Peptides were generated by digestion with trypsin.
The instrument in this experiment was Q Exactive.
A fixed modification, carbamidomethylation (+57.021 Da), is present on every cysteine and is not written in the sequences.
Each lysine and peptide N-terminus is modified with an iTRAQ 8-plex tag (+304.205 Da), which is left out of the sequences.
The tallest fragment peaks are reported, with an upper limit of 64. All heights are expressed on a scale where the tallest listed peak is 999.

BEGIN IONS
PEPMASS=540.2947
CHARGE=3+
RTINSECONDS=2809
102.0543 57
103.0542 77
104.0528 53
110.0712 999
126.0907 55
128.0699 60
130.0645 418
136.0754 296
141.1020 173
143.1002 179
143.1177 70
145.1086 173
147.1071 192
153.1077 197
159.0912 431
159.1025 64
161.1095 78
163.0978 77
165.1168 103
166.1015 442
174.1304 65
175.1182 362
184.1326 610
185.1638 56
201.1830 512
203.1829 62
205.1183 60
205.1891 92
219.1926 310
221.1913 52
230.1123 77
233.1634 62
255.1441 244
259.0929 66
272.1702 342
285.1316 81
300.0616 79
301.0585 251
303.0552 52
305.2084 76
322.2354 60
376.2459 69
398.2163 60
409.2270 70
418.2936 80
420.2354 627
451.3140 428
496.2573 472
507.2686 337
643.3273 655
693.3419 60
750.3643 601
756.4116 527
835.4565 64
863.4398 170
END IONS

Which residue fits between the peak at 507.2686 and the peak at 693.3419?
Measured gap 186.0733 versus residue mass 186.0793: a match to tryptophan (W).

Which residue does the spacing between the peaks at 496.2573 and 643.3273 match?
The step is 147.0700; phenylalanine (F) has residue mass 147.0684 and matches it.

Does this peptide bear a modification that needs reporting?
No, none.

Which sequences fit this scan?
{"DSWGILFSHPR": 0.99}

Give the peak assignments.
* 175.1182 = y1
* 272.1702 = y2
* 409.2270 = y3
* 205.1183 = y3²⁺
* 496.2573 = y4
* 643.3273 = y5
* 756.4116 = y6
* 420.2354 = b1
* 507.2686 = b2
* 693.3419 = b3
* 750.3643 = b4
* 863.4398 = b5
* 255.1441 = y2-NH3
* 835.4565 = a5
* 110.0712 = immonium H
* 159.0912 = immonium W
* 305.2084 = tag ion